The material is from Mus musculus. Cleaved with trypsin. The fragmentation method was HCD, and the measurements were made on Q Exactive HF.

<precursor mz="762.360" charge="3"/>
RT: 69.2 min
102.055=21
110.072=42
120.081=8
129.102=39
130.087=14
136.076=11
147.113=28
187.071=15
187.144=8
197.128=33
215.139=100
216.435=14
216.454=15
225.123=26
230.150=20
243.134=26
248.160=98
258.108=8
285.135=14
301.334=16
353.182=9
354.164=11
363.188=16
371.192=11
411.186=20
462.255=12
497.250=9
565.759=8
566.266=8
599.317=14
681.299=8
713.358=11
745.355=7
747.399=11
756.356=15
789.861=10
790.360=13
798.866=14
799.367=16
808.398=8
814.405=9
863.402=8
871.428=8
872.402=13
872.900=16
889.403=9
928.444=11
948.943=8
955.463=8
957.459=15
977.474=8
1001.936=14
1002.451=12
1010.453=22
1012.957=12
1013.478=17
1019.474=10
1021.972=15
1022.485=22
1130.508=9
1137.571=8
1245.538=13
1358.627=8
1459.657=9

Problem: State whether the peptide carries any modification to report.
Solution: Negative.

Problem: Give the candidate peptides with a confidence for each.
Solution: ELEGLFHTIDSDNTNHVDTK (99%)

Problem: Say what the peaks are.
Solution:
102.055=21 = a1
110.072=42 = immonium H
120.081=8 = immonium F
129.102=39 = y1-H2O
130.087=14 = y1-NH3
136.076=11 = ?
147.113=28 = y1
187.071=15 = EG internal
187.144=8 = ?
197.128=33 = ?
215.139=100 = a2
216.435=14 = ?
216.454=15 = ?
225.123=26 = b2-H2O
230.150=20 = y2-H2O
243.134=26 = b2
248.160=98 = y2
258.108=8 = ?
285.135=14 = FH internal
301.334=16 = ?
353.182=9 = ?
354.164=11 = b3-H2O
363.188=16 = y3
371.192=11 = ?
411.186=20 = b4-H2O
462.255=12 = y4
497.250=9 = ?
565.759=8 = y10++
566.266=8 = y10++ isotope
599.317=14 = y5
681.299=8 = ?
713.358=11 = y6
745.355=7 = ?
747.399=11 = ?
756.356=15 = precursor-H2O+++
789.861=10 = y14-H2O++
790.360=13 = y14-NH3++
798.866=14 = y14++
799.367=16 = y14++ isotope
808.398=8 = b7-H2O
814.405=9 = y7
863.402=8 = y15-H2O++
871.428=8 = ?
872.402=13 = y15++
872.900=16 = y15++ isotope
889.403=9 = ?
928.444=11 = y8
948.943=8 = y17-NH3++
955.463=8 = ?
957.459=15 = y17++
977.474=8 = ?
1001.936=14 = ?
1002.451=12 = ?
1010.453=22 = b18-H2O++
1012.957=12 = y18-H2O++
1013.478=17 = ?
1019.474=10 = b18++
1021.972=15 = y18++
1022.485=22 = ?
1130.508=9 = y10
1137.571=8 = b10-H2O
1245.538=13 = y11
1358.627=8 = y12
1459.657=9 = y13

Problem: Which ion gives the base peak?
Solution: At m/z 215.139: a2, corresponding to the first 2 residues (EL), charge 1+, minus CO.

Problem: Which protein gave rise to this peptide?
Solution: N-terminal EF-hand calcium-binding protein 2 (Necab2, Q91ZP9), residues 101 to 120.

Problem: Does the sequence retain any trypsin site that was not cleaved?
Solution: None present.

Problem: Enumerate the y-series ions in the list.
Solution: y1, y2, y3, y4, y5, y6, y7, y8, y10, y11, y12, y13, y14, y15, y17 and y18.